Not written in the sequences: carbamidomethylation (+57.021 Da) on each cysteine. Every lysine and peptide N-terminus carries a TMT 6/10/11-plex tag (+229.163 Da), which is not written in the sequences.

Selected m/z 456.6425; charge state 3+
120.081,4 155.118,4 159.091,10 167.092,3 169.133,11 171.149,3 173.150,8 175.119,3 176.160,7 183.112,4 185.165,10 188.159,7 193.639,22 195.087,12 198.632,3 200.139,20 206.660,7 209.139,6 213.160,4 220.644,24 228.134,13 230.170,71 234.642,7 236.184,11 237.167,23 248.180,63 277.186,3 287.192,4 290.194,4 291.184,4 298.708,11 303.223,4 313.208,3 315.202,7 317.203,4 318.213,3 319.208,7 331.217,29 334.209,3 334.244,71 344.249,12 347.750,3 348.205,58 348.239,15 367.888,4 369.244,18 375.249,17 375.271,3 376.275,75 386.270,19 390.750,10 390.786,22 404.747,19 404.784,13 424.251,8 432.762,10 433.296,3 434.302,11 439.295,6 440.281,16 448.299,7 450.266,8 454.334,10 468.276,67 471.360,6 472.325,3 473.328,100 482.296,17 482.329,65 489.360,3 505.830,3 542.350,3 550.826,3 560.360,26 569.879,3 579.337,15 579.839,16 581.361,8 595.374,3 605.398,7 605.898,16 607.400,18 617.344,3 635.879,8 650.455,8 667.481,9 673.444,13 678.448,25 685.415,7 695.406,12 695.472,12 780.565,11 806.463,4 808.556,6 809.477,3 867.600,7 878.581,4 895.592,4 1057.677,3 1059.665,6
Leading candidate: RIPVLSPK
Estimated confidence: 99%
Modified residues: only the fixed ones; Molecular formula: C58[13C]8H116N14[15N]2O14; Cleavages seen: 6 of 7; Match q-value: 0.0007; Protein match: Zinc finger CCCH domain-containing protein 14 (ZC3H14, Q6PJT7); Protein positions: 660-667; Residues the ladder does not order: I2-P3
Peak assignments: 193.639 b1^2 | 230.170 tag ion | 237.167 y2^2 | 290.194 b3-NH3^2 | 298.708 b3^2 | 348.239 b4^2 | 376.275 y1 | 386.270 b1 | 404.784 b5^2 | 439.295 b6-H2O^2 | 448.299 b6^2 | 471.360 a2 | 473.328 y2 | 482.329 b2-NH3 | 542.350 y3-H2O | 560.360 y3 | 667.481 a4 | 673.444 y4 | 678.448 b4-NH3 | 695.472 b4 | 780.565 a5 | 808.556 b5 | 867.600 a6 | 895.592 b6

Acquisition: Sample organism: Homo sapiens. Sample conditions: material: lung tissue; clinical group: never-smoker lung adenocarcinoma without EGFR or ALK alteration; extract: tryptic peptides, high-pH reversed-phase fraction, global proteome; fraction: 5. Protein cleavage by trypsin. Measured on Q Exactive (HCD).